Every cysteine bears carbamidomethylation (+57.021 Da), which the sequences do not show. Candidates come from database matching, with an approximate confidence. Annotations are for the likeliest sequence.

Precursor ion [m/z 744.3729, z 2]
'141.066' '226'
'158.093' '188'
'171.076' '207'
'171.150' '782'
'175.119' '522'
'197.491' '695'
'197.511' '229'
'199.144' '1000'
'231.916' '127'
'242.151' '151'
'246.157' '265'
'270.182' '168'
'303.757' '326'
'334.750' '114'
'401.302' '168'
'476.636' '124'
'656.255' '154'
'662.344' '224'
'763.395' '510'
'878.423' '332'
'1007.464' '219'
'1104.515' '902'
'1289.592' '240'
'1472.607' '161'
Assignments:
y1 175.119
y2 246.157
y6 662.344
y7 763.395
y8 878.423
y9 1007.464
y10 1104.515
y12 1289.592
b2 199.144
b3 270.182
y1-NH3 158.093
a2 171.150
Peptide candidates:
1) VVANPEDTSSLEAR	99%
Monoisotopic mass: 1486.7264 Da
Share of listed intensity explained: 67%
Protein match: Small ribosomal subunit protein uS15m (MRPS15, F7D6G0)
Protein positions: 102-115
Taxon: Equus caballus
Observed mass: 1486.731 Da
Stretches of unproven order: S9-E12

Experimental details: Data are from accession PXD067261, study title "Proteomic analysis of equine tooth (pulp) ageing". Species: Equus caballus. Sample details: material: dental pulp of cheek tooth; extract: guanidine hydrochloride extract. Proteins were digested with trypsin. Acquired on Q Exactive HF.